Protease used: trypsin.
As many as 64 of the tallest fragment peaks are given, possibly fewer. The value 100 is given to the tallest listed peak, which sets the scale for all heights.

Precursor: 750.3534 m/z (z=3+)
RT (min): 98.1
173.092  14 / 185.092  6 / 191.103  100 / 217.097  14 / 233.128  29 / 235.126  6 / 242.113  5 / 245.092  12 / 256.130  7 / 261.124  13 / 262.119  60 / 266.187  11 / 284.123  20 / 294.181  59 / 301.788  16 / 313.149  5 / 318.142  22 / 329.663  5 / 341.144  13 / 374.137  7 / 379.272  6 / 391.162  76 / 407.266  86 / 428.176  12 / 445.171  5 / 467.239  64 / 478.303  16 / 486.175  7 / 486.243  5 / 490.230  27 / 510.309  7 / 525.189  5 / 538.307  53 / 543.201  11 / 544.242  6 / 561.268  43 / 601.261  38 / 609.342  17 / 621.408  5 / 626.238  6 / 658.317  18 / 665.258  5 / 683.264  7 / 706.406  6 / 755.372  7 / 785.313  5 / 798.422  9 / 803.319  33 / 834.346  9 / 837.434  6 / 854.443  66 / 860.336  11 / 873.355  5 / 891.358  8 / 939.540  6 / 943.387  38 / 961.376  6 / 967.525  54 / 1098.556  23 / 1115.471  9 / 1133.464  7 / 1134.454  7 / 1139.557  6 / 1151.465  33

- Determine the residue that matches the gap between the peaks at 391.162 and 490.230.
  They sit 99.068 apart, and that matches valine (V) (residue mass 99.068).

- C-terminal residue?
  Alanine (A).

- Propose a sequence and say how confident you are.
  NFEVAPPVLMPYGPADSDGTTA (prob. 99%)

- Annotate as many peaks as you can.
  191.10 -> y2 | 407.27 -> int PPVL | 391.16 -> b3 | 854.44 -> b8 | 262.12 -> b2 | 294.18 -> int PPV | 967.53 -> b9 | 538.31 -> int PPVLM | 561.27 -> b5 | 601.26 -> int PYGPAD | 233.13 -> int PY-CO | 490.23 -> b4 | 1098.56 -> b10 | 284.12 -> int PAD | 658.32 -> b6 | 173.09 -> y2-H2O | 341.14 -> int GPAD | 261.12 -> int PY | 245.09 -> b2-NH3 | 543.20 -> int PADSDG | 834.35 -> y9 | 755.37 -> b7 | 374.14 -> b3-NH3 | 544.24 -> b5-NH3 | 873.36 -> y10-H2O

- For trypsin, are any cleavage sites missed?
  Zero missed sites.